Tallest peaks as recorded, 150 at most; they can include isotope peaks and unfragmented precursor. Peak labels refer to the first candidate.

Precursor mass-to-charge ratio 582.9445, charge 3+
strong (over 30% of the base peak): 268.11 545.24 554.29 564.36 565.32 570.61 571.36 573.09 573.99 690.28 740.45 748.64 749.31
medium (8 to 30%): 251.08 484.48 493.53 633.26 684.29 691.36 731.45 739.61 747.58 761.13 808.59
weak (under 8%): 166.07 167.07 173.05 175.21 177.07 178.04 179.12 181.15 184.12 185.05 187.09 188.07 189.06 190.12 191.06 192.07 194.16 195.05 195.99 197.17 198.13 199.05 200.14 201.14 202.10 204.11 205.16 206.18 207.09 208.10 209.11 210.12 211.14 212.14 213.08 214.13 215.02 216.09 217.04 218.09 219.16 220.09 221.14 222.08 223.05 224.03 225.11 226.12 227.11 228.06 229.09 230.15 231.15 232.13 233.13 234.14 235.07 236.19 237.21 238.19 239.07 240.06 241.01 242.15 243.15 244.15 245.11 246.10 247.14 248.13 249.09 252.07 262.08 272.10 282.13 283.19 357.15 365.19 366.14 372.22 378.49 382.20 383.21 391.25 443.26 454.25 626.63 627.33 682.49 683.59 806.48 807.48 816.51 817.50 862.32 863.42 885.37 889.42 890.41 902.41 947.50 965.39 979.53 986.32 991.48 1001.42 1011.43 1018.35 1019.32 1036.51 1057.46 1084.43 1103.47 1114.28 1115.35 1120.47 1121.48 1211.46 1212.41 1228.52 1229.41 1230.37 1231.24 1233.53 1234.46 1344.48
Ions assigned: 223.05: a2, 251.08: b2, 268.11: y2, 365.19: y3-18, 383.21: y3, 443.26: b7(2+), 493.53: b8(2+) or y13-18(3+), 545.24: y14(3+), 627.33: b5, 633.26: y5, 690.28: y6, 731.45: b13-18(2+), 740.45: b13(2+), 748.64: y13(2+), 761.13: y7, 808.59: y14-18(2+), 817.50: y14(2+), 862.32: y8, 863.42: y8 isotope, 885.37: b7, 986.32: b8
Call: LHDEK(+4)EETAGSYDSR(+6)
Estimated confidence: almost certain
Chemical formula: C65[13C]6H105[2H]4N21O30
Precursor mass error: +0.9 ppm
Share of listed intensity explained: 40%
Bonds covered: 9 of 14
Protein's organism: Homo sapiens
Observed mass: 1745.812 Da
Order not fixed by the main ion series: D3-K5, S11-Y12, S14-R15

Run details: Origin (species): Homo sapiens. Sample details: strain: 293T; material: cell lysate; extract: streptavidin affinity purification. The proteins were cleaved with trypsin. These spectra were measured on LTQ Orbitrap Velos. Fragment tolerance: 0.5 m/z.